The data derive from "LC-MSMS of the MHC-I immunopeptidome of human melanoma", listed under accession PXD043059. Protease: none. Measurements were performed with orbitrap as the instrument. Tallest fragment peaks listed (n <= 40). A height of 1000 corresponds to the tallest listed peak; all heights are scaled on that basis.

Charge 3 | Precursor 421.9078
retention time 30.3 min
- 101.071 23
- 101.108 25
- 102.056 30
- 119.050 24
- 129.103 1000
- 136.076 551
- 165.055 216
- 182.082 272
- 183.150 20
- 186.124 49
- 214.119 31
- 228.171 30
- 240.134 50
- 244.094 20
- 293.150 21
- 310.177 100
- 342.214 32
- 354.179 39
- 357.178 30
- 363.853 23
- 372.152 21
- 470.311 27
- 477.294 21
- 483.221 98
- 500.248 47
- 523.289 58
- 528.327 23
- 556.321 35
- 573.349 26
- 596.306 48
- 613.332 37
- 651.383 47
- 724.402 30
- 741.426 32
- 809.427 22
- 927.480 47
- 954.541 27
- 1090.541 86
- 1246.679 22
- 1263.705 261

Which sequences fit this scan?
KQNELKNVKY
ID confidence: 99%

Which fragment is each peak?
ion	m/z
immonium Q	101.071
a1	101.108
immonium E	102.056
immonium Y	136.076
y1	182.082
int. NV-CO	186.124
int. NV	214.119
int. VK	228.171
b2-NH3	240.134
int. NE	244.094
y2-NH3	293.150
y2	310.177
int. KNV	342.214
b3-NH3	354.179
int. NEL	357.178
int. QNE	372.152
int. KNVK	470.311
b4-NH3	483.221
b4	500.248
y4	523.289
b5-NH3	596.306
b5	613.332
y5	651.383
b6-NH3	724.402
b6	741.426
b8	954.541
p	1263.705

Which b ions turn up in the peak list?
b4, b5, b6 and b8.

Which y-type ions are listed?
y1, y2, y4 and y5.

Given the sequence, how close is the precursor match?
The theoretical m/z is 421.9067, which gives an error of +2.6 ppm.

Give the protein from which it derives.
DNA repair protein RAD50 (RAD50, Q92878), residues 453 to 462.